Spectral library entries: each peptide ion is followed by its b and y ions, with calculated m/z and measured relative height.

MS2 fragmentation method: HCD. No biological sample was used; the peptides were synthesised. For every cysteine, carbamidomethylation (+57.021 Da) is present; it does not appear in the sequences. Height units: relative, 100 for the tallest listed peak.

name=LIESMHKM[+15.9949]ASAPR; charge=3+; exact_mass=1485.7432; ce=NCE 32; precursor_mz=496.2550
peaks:
- [175.119,4] <y(1)>
- [227.175,17] <b(2)>
- [272.172,6] <y(2)>
- [343.209,5] <y(3)>
- [356.218,1] <b(3)>
- [388.708,4] <y(7)++>
- [430.241,8] <y(4)>
- [457.237,25] <y(8)++>
- [501.278,13] <y(5)>
- [522.758,10] <y(9)++>
- [566.273,32] <y(10)++>
- [630.795,100] <y(11)++>
- [648.313,15] <y(6)>
- [687.337,32] <y(12)++>
- [776.408,14] <y(7)>
- [913.467,4] <y(8)>

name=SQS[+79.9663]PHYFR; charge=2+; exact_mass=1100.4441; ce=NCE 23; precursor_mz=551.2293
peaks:
- [175.119,11] <y(1)>
- [216.098,24] <b(2)>
- [311.658,4] <y(4)++>
- [322.187,19] <y(2)>
- [360.185,17] <y(5)++>
- [383.096,22] <b(3)>
- [443.684,37] <y(6)++>
- [485.251,18] <y(3)>
- [507.713,4] <y(7)++>
- [617.208,6] <b(5)>
- [622.310,6] <y(4)>
- [719.362,100] <y(5)>
- [780.271,8] <b(6)>
- [886.361,20] <y(6)>
- [927.340,5] <b(7)>

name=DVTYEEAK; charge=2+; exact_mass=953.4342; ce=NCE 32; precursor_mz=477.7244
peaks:
- [147.113,11] <y(1)>
- [215.103,29] <b(2)>
- [218.150,23] <y(2)>
- [316.150,5] <b(3)>
- [320.153,2] <y(5)++>
- [347.193,12] <y(3)>
- [370.677,3] <y(6)++>
- [476.235,27] <y(4)>
- [639.298,31] <y(5)>
- [740.346,100] <y(6)>

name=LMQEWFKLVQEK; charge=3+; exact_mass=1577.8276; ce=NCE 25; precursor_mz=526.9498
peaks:
- [147.113,1] <y(1)>
- [245.132,11] <b(2)>
- [276.155,2] <y(2)>
- [373.190,2] <b(3)>
- [404.214,2] <y(3)>
- [503.282,2] <y(4)>
- [539.308,4] <y(8)++>
- [603.830,11] <y(9)++>
- [616.366,4] <y(5)>
- [667.859,100] <y(10)++>
- [733.379,65] <y(11)++>
- [744.461,2] <y(6)>
- [891.530,2] <y(7)>
- [1077.609,3] <y(8)>